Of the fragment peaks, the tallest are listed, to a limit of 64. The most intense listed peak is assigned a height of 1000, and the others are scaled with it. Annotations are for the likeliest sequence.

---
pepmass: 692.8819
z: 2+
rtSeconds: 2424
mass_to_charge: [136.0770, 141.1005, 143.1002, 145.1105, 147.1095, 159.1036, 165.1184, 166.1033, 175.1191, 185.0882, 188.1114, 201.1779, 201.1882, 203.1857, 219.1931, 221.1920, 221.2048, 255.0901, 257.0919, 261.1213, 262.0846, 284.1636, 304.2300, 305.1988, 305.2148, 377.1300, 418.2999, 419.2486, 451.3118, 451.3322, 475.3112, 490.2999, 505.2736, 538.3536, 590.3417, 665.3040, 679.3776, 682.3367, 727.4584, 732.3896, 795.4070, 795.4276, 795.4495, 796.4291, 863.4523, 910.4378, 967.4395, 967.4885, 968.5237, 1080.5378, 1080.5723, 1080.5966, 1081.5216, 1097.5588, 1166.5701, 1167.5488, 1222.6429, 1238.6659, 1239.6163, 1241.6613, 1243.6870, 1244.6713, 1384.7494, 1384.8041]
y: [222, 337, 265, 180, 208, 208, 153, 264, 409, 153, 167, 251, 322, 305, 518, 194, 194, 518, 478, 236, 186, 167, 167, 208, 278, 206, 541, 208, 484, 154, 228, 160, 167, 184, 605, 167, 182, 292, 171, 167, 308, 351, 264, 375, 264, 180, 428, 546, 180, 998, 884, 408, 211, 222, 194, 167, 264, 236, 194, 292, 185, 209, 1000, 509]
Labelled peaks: 175.1191 is y1 | 682.3367 is y5 | 795.4276 is y6 | 910.4378 is y7 | 418.2999 is b1 | 475.3112 is b2 | 590.3417 is b3 | 863.4523 is b5 | 1097.5588 is b7 | 505.2736 is y4-NH3 | 665.3040 is y5-NH3 | 1384.7494 is parent | 305.2148 is tag ion
Best candidate: (itraq8)-LGDIC(cam)FSLR, 0.99
Precursor error: +0.4 ppm | Cleavages seen: 7 of 8 | Measured neutral mass: 1383.749 Da | Stretches of unproven order: F6-S7

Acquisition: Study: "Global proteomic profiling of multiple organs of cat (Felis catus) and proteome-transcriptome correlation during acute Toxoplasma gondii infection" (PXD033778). This one is from Felis catus. Recorded for this sample: time: 7 days post-infection. The sample was digested using trypsin. Spectra from TripleTOF 5600.